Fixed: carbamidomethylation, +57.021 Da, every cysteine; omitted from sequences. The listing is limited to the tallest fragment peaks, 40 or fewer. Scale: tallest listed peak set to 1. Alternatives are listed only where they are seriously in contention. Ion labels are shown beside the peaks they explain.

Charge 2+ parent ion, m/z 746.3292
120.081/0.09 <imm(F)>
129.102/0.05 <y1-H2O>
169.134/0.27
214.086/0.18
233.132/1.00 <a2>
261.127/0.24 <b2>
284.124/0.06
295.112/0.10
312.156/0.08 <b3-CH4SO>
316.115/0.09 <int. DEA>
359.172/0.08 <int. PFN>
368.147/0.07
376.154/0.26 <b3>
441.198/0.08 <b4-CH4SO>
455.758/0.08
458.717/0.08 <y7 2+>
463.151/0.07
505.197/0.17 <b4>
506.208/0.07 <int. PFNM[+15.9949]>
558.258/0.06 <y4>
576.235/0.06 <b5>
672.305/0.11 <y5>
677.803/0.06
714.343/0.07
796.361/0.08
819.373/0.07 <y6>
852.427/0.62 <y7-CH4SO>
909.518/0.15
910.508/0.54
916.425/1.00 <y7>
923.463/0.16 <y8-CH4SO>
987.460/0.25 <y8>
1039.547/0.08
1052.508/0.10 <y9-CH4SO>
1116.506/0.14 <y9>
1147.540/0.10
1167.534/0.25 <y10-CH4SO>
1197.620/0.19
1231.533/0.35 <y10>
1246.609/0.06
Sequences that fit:
1) M[+15.9949]IDEAPFNM[+15.9949]YTK, probability 99%
Modifications: oxidation on M1 and oxidation on M9
Elemental formula: C65H98N14O22S2
Error: +1.1 ppm
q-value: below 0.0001
Order not fixed by the main ion series: M1-I2, M9-K12

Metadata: The sample derives from Lathyrus oleraceus. Conditions of this sample: material: chloroplast membrane fraction; extract: sucrose gradient membrane fraction, in-gel tryptic digest. The sample was digested using trypsin. The data come from Orbitrap Eclipse.